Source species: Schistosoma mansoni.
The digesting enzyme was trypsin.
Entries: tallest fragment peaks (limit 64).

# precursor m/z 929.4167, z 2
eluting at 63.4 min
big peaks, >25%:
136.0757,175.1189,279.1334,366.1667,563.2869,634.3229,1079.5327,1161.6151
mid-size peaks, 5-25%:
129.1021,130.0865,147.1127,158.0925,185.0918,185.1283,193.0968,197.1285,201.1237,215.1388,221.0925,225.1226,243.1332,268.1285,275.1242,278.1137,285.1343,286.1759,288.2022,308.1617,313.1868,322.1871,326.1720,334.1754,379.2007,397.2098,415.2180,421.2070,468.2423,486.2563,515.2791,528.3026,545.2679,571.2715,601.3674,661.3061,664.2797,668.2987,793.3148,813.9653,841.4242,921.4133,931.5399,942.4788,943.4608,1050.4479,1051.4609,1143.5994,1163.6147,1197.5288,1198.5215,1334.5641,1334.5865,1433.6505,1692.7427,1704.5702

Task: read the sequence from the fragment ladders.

Precursor m/z 929.4167, charge 2+, neutral mass 1856.819 Da.

y fragments, read from the C-terminus, starting with one water and one proton (19.018):
y1 175.1189: +156.1011 = R
y(n) 664.2797: +489.1608 = an unread stretch
y(n) 793.3148: +129.0351 = E
y(n) 921.4133: +128.0985 = K
y(n) 1050.4479: +129.0346 = E
y(n) 1197.5288: +147.0809 = F
y(n) 1334.5865: +137.0577 = H
y(n) 1433.6505: +99.0640 = V
Difference between MH+ and the last y ion: 424.18 = an unread stretch

b series, N-terminal end first, starting from the mass of a proton (1.007):
b2 221.0925: +220.0852 = possibly G + Y (order not shown)
b3 278.1137: +57.0212 = G
b(n) 661.3061: +383.1924 = an unread stretch

b 278.1137 plus y 1433.6505 differs from the neutral mass plus two protons by 147.07 = F

The steps fix <gap 220.0852>GFVHFEKE<gap 489.1608>R, where a mass stands for residues that they leave open.

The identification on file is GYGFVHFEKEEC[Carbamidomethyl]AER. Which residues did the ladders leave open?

220.0852 Da is GY, whose residues add up to 220.085.
489.1608 Da is EC[Carbamidomethyl]AE, whose residues add up to 489.153.
Its calculated mass is 1856.815 Da, and the precursor gives 1856.819.

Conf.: confident
Marked peaks: 175.1189 y1 | 664.2797 y5 | 793.3148 y6 | 921.4133 y7 | 1050.4479 y8 | 1197.5288 y9 | 1334.5865 y10 | 1433.6505 y11 | 221.0925 b2 | 278.1137 b3 | 661.3061 b6 | 158.0925 y1-NH3 | 193.0968 a2 | 136.0757 Imm-Y